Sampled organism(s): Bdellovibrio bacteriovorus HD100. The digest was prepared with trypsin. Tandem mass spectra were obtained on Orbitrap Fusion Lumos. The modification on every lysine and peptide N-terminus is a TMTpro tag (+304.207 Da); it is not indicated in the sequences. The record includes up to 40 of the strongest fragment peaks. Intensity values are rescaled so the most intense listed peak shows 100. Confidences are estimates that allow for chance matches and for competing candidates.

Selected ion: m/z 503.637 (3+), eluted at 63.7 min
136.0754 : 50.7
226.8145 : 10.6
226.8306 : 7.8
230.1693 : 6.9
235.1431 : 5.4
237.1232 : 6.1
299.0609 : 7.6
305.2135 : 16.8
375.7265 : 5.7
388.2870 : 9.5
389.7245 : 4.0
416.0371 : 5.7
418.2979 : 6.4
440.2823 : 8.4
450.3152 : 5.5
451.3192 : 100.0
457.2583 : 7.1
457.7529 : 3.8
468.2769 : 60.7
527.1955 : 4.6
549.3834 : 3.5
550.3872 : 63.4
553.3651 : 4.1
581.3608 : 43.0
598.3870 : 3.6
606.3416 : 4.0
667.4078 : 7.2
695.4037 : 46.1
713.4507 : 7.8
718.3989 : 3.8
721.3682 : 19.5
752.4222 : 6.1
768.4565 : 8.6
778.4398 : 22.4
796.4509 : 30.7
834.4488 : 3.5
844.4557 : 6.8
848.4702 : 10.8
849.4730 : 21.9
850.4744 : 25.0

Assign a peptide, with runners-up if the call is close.
YLNTYVK
Conf.: 99%

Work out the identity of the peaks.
[(136.0754, "imm(Y)"), (305.2135, "whole tag"), (440.2823, "a1"), (451.3192, "y1"), (468.2769, "b1"), (550.3872, "y2"), (553.3651, "a2"), (581.3608, "b2"), (667.4078, "a3"), (695.4037, "b3"), (713.4507, "y3"), (768.4565, "a4"), (778.4398, "b4-H2O"), (796.4509, "b4")]

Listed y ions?
y1, y2 and y3.

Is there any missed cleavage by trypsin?
None were missed.

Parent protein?
Type I restriction-modification system, S subunit (hsdS, Q6MH62), residues 113 to 119.